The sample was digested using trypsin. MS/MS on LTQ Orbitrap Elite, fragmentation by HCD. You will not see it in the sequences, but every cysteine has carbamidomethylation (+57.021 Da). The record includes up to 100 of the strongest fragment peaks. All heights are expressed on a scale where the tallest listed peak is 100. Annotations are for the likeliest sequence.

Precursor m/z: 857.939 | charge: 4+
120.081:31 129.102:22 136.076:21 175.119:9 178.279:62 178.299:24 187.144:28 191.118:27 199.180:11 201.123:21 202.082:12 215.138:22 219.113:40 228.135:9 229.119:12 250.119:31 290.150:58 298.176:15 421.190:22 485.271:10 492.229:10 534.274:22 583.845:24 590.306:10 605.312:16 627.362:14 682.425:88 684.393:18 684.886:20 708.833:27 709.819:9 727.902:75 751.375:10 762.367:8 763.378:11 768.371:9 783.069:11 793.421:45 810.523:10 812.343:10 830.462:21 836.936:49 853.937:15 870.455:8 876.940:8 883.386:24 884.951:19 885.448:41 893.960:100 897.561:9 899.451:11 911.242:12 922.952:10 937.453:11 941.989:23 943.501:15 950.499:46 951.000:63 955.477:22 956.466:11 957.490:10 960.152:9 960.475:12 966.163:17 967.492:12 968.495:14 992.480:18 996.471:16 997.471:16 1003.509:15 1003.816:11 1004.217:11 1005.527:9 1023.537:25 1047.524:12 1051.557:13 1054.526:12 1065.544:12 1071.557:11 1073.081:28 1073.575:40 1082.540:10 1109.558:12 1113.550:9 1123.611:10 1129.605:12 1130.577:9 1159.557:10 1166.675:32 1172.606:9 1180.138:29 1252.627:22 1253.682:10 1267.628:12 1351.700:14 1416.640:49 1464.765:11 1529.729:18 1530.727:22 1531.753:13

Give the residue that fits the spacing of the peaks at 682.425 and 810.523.
The residue matching the gap of 128.098 is lysine (K), residue mass 128.095.

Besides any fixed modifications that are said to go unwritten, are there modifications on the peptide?
No, there is none to report.

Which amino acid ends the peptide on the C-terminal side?
It is arginine (R).

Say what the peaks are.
{"175.119": "y1", "682.425": "y6", "810.523": "y7", "897.561": "y8", "1166.675": "y11", "583.845": "y11²⁺", "627.362": "y12²⁺", "684.393": "y13²⁺", "727.902": "y14²⁺", "793.421": "y15²⁺", "836.936": "y16²⁺", "893.960": "y17²⁺", "950.499": "y18²⁺", "1003.509": "y27³⁺", "219.113": "b2", "290.150": "b3", "421.190": "b4", "534.274": "b5", "605.312": "b6", "768.371": "b7", "1416.640": "b12", "708.833": "b12²⁺", "1529.729": "b13", "884.951": "y17-H2O²⁺", "885.448": "y17-NH3²⁺", "941.989": "y18-NH3²⁺", "191.118": "a2", "187.144": "TL-CO internal", "201.123": "VT internal", "202.082": "NS internal", "215.138": "TL internal", "228.135": "IN internal", "229.119": "DI internal", "298.176": "PVT internal", "485.271": "PATSK internal", "120.081": "F immonium", "136.076": "Y immonium", "951.000": "y18²⁺ isotope", "1530.727": "b13 isotope"}

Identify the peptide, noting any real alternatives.
AFAMIAYKFEEDIINSMSNSPATSKPPVTLR (confidence 99%)

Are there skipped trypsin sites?
Missed after K8; count 1.